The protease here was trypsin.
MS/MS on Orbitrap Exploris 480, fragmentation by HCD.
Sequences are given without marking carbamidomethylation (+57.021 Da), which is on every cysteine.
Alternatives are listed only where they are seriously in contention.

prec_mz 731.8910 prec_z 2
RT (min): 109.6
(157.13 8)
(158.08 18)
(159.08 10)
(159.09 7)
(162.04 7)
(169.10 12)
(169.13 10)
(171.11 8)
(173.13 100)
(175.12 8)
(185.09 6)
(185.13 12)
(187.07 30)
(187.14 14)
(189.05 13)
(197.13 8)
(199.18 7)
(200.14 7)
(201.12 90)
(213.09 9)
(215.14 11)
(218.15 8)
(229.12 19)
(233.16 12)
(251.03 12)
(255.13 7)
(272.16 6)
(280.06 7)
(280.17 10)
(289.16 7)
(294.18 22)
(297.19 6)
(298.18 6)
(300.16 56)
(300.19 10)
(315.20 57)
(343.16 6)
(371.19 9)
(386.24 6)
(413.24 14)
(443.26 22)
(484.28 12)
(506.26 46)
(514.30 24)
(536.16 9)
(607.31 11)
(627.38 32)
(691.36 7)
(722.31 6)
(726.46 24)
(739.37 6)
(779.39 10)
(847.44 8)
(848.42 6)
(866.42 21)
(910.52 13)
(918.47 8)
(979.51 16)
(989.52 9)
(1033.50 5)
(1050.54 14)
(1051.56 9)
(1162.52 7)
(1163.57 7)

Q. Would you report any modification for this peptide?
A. No reportable modification.

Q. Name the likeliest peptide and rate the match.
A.
1. DALLALSATTPDFK	0.99

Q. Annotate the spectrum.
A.
300.16: b3
506.26: y4
187.07: b2
294.18: y2
866.42: y8
979.51: y9
1050.54: y10
413.24: b4
484.28: b5
607.31: y5
159.08: a2
779.39: y7
371.19: int(ATTP)